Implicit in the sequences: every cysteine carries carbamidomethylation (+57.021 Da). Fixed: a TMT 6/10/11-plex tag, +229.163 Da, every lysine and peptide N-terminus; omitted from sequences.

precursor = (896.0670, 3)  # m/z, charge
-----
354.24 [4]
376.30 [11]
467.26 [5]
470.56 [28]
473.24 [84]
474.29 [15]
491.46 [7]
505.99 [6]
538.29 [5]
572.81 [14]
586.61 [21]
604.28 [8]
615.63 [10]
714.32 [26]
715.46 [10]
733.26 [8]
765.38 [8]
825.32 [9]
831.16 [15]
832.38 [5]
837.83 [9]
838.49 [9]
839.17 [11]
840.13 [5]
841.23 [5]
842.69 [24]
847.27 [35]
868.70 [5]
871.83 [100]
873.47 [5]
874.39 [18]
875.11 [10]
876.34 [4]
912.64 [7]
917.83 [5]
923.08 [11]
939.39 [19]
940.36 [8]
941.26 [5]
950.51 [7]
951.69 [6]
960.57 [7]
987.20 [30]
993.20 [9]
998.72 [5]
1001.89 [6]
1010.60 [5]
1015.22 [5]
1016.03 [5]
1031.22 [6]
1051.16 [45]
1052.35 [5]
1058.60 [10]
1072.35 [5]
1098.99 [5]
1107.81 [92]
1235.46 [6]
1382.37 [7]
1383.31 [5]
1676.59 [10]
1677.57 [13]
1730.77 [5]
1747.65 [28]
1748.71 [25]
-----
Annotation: {"y1": 376.30, "y2": 473.24, "y3": 586.61, "y5": 714.32, "y7": 842.69, "y8²⁺": 470.56, "y9": 1010.60, "y9²⁺": 505.99, "b7": 1072.35, "b8": 1235.46, "b9": 1382.37, "b10²⁺": 765.38, "b11": 1676.59, "b11²⁺": 839.17, "b12": 1747.65, "b13²⁺": 923.08, "b15²⁺": 987.20, "b17²⁺": 1051.16, "b18²⁺": 1107.81, "b12-H3PO4²⁺": 825.32, "b17-H3PO4²⁺": 1001.89, "b18-H3PO4²⁺": 1058.60, "b6-H2O or y8": 939.39, "y2+i": 474.29, "y5+i": 715.46, "b9+i": 1383.31, "b12+i": 1748.71}
ID: DNDS[+79.9663]ESDYM[+15.9949]FM[+15.9949]APGAGAIPK
Probability: 0.60
Could also be: DNDSES[+79.9663]DYM[+15.9949]FM[+15.9949]APGAGAIPK (0.35)

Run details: Sample from Homo sapiens. The protease used was trypsin. Run on Orbitrap Fusion Lumos, fragmented with CID. Fragment m/z values are accurate only to about 0.5.